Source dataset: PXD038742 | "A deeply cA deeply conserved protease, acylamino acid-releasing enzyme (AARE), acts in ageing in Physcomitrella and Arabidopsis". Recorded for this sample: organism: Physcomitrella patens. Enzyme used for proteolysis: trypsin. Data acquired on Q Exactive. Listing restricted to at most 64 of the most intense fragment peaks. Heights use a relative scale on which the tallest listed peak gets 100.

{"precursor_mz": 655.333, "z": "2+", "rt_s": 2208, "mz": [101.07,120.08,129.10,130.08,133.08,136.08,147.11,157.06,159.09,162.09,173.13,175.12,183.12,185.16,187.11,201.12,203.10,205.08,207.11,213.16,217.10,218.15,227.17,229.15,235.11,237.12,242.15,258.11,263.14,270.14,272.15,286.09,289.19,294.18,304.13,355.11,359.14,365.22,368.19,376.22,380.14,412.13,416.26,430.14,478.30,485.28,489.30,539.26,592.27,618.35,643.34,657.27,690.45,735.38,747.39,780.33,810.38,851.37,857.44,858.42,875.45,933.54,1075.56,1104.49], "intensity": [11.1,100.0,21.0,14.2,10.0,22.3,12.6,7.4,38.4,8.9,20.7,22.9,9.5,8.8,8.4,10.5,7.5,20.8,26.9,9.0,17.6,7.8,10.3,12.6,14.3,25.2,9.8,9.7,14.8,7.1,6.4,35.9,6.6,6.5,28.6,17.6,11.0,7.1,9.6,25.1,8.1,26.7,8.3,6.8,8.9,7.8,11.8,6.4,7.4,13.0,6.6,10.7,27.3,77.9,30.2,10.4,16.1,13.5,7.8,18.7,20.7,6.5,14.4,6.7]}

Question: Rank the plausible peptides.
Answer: FSSLQEELSAAK
Certainty: 0.99
Competing matches: none

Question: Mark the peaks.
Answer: {"imm. F": 120.08, "y(7)": 747.39, "b(3)-H2O": 304.13, "a(2)": 207.11, "y(4)": 376.22, "y(1)-H2O": 129.10, "y(8)": 875.45, "y(8)-NH3": 858.42, "b(2)-H2O": 217.10, "y(10)": 1075.56, "b(2)": 235.11, "y(6)": 618.35, "y(1)": 147.11, "y(5)": 489.30, "imm. Q": 101.07, "y(2)-NH3": 201.12, "y(2)": 218.15, "y(8)-H2O": 857.44, "y(3)": 289.19}

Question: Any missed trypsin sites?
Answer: No site was missed.

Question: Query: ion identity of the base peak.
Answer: Assignment for m/z 120.08: imm. F, i.e. the immonium ion of phenylalanine.